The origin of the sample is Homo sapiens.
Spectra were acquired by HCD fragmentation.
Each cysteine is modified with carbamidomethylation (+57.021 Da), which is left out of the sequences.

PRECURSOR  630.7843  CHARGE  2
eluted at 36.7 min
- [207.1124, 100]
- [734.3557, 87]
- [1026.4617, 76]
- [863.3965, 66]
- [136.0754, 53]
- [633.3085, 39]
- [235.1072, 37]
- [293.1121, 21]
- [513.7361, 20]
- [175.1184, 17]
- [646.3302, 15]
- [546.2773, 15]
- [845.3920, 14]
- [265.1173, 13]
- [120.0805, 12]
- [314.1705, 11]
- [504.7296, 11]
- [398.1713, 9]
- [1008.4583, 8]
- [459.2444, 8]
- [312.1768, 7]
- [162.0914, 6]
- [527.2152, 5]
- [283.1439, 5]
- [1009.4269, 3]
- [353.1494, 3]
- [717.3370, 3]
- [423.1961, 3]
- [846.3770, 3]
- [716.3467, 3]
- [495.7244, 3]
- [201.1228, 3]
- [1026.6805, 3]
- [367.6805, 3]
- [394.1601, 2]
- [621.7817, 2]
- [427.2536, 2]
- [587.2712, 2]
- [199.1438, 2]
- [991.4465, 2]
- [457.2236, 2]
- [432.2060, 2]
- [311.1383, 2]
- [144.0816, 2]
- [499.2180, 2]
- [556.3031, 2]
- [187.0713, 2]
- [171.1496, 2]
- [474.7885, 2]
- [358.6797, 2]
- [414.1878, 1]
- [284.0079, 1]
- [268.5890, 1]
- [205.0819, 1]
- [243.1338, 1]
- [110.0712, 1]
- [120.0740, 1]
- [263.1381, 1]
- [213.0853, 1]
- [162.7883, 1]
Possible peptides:
#1 SFYETSSFHR | very strong
Mods: none | Share of listed intensity explained: 90% | Protein match: Lecithin retinol acyltransferase (LRAT, O95237) | Residues: 38-47 | Protein's organism: Homo sapiens | Measured neutral mass: 1259.554 Da | Stretches of unproven order: none
Fragment matches: 110.07 is immonium H; 120.08 is immonium F; 136.08 is immonium Y; 175.12 is y1; 207.11 is a2; 235.11 is b2; 265.12 is internal YE-CO; 283.14 is internal FY-CO; 293.11 is internal YE; 311.14 is internal FY; 312.18 is y2; 358.68 is y6-H2O++; 367.68 is y6++; 394.16 is internal YET; 398.17 is b3; 423.20 is y7-H2O++; 432.21 is y7++; 459.24 is y3; 499.22 is a4; 504.73 is y8-H2O++; 513.74 is y8++; 527.22 is b4; 546.28 is y4; 587.27 is y9++; 621.78 is precursor-H2O++; 633.31 is y5; 716.35 is y6-H2O; 717.34 is y6-NH3; 734.36 is y6; 845.39 is y7-H2O; 846.38 is y7-NH3; 863.40 is y7; 1008.46 is y8-H2O; 1009.43 is y8-NH3; 1026.46 is y8